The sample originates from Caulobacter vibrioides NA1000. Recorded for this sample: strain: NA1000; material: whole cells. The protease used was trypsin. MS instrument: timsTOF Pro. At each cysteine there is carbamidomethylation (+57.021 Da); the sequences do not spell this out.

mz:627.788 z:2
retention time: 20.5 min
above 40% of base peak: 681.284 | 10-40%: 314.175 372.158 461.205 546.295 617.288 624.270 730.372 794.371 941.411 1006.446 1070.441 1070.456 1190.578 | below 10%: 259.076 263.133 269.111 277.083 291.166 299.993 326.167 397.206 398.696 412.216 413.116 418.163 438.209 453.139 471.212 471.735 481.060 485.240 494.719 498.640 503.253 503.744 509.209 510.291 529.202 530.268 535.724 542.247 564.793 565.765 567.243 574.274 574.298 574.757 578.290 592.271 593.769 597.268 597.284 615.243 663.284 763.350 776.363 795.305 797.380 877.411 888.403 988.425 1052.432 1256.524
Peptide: AIEM[Oxidation]LGGEM[Oxidation]GSK (99%)
Modifications: oxidation on M4 and oxidation on M9 | Calculated monoisotopic mass: 1253.5632 Da | Matched intensity: 60% | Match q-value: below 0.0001 | Protein's organism: Caulobacter vibrioides
Peak annotations: {"291.166": "y3", "438.209": "y4", "567.243": "y5", "624.270": "y6", "681.284": "y7", "794.371": "y8", "941.411": "y9", "471.212": "y9^2+", "1070.456": "y10", "535.724": "y10^2+", "592.271": "y11^2+", "314.175": "b3", "461.205": "b4", "574.298": "b5", "617.288": "y7-CH4SO", "663.284": "y7-H2O", "730.372": "y8-CH4SO", "776.363": "y8-H2O", "877.411": "y9-CH4SO", "1052.432": "y10-H2O", "510.291": "b5-CH4SO", "546.295": "a5", "503.253": "internal-IEM[Oxidation]L"}